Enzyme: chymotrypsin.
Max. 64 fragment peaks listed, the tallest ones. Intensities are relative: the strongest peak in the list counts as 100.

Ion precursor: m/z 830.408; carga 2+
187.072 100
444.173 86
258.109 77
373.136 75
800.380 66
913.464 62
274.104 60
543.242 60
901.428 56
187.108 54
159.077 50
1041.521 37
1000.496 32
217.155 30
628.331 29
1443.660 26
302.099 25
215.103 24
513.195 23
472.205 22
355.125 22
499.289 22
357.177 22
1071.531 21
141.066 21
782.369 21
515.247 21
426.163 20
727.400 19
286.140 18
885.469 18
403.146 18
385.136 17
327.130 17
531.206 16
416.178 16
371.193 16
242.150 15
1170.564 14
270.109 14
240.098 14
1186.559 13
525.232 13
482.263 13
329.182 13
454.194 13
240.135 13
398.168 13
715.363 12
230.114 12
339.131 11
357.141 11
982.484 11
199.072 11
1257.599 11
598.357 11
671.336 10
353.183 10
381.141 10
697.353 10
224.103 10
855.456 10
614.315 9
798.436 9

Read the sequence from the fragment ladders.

Precursor record: m/z 830.408 | charge 2+ | neutral mass 1658.801 Da.

Take a proton (1.007) as the start and read the b series from the N-terminus:
b? 187.072: +186.065 = maybe W, or A + D, or E + G; order not shown
b? 258.109: +71.037 = A
b? 373.136: +115.027 = D
b? 444.173: +71.037 = A
b? 543.242: +99.069 = V
b? 671.336: +128.094 = K
b? 800.380: +129.044 = E
b? 913.464: +113.084 = L/I
b? 1041.521: +128.057 = Q
b? 1170.564: +129.043 = E
b? 1257.599: +87.035 = S
b? 1443.660: +186.061 = maybe W, or A + D, or E + G; order not shown
The whole peptide (MH+ - H2O) lies 198.14 above the last b ion, matching possibly V + V

Together the steps give {186.065}ADAVKELQES{186.061}{198.14}, with each open stretch written as its mass. L is written for L/I.

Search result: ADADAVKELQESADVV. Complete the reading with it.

Gap 186.065 -> AD (186.064)
Gap 186.061 -> AD (186.064)
Gap 198.14 -> VV (198.137)
The peptide's calculated mass is 1658.800 Da.

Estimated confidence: near certain
Peak assignments: 159.08 a2; 187.07 b2; 187.11 internal-DV-CO; 215.10 internal-DV; 217.16 y2; 230.11 a3; 240.10 b3-H2O; 242.15 internal-LQ; 258.11 b3; 274.10 internal-SAD; 286.14 internal-DAV; 302.10 internal-DAD; 353.18 internal-ELQ-H2O; 355.13 b4-H2O; 357.18 internal-ADAV; 371.19 internal-ELQ; 373.14 b4; 403.15 internal-ESAD; 416.18 a5; 426.16 b5-H2O; 444.17 b5; 499.29 internal-KELQ; 515.25 a6; 525.23 b6-H2O; 543.24 b6; 671.34 b7; 782.37 b8-H2O; 800.38 b8; 885.47 a9; 913.46 b9; 1041.52 b10; 1170.56 b11; 1257.60 b12; 1443.66 b14